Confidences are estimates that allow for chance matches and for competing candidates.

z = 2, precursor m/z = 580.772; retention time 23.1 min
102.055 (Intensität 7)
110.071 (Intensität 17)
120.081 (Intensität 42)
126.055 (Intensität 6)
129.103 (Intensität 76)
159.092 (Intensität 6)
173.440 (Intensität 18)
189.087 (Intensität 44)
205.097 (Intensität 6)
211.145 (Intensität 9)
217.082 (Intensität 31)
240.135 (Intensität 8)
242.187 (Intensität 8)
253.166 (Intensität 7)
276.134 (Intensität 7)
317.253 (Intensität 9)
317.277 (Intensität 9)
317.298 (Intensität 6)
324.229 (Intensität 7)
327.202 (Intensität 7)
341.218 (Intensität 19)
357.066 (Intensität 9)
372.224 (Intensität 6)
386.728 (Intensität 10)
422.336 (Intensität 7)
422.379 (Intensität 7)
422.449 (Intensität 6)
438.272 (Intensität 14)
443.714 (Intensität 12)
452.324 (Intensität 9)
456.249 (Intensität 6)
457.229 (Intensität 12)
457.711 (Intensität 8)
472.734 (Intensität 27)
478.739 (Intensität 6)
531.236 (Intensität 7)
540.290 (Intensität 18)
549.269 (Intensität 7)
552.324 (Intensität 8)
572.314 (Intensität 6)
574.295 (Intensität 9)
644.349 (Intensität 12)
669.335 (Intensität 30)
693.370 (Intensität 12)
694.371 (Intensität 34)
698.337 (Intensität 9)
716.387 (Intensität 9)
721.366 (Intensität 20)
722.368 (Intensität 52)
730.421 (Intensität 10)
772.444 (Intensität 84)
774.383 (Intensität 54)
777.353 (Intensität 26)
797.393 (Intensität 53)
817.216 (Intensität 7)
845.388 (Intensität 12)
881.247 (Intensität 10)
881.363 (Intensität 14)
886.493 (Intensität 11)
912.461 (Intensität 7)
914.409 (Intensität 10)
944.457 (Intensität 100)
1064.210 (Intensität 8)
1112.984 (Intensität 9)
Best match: SEFQERHEV
Match probability: 99%
PTMs: none
Bond coverage: 6 of 8
Protein's organism: Homo sapiens
Measured neutral mass: 1159.529 Da
Residues the ladder does not order: S1-E2, E8-V9
Peak assignments:
944.457  y7
797.393  y6
189.087  a2
120.081  imm(F)
217.082  b2
669.335  y5
472.734  y7(2+)
777.353  b6
540.290  y4
110.071  imm(H)
914.409  b7
457.711  b7(2+)
102.055  imm(E)

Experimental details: The biological source of the sample is Homo sapiens. Note that the peptides were measured with no protease digestion. Instrument used: Orbitrap Fusion.